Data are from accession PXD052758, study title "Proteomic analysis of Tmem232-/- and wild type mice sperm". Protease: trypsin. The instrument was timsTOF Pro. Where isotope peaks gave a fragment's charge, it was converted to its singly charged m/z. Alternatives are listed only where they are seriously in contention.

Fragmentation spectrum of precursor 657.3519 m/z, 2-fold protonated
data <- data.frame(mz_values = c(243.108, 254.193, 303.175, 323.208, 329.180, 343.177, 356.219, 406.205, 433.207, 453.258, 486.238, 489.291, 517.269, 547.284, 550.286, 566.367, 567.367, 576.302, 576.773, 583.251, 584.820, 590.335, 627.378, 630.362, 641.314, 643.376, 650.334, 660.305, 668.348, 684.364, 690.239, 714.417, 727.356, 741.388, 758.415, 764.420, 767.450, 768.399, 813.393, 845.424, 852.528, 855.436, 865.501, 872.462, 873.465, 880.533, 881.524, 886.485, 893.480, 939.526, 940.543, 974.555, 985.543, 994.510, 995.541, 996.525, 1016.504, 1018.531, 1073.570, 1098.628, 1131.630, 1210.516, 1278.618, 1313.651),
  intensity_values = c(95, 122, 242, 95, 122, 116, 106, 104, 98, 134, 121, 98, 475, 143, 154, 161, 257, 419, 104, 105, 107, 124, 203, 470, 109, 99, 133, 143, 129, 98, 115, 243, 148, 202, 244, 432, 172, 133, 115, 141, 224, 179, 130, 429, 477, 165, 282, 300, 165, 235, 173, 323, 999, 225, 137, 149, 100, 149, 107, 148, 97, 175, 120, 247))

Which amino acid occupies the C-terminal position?
R (arginine).

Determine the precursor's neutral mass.
First m/z − 1.00728, then × 2: 1312.689 Da.

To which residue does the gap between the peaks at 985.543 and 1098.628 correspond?
Gap: 113.085 | Match: leucine or isoleucine (L/I) | Residue mass: 113.084

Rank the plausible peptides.
#1 NTILNQLVDQR [high]

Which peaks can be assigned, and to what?
- y2, 303.175
- b3, 329.180
- y4, 517.269
- y5, 630.362
- b6, 684.364
- y6-NH3, 741.388
- y6, 758.415
- y7-NH3, 855.436
- y7, 872.462
- y7 isotope, 873.465
- y8, 985.543
- b9-NH3, 994.510
- y9, 1098.628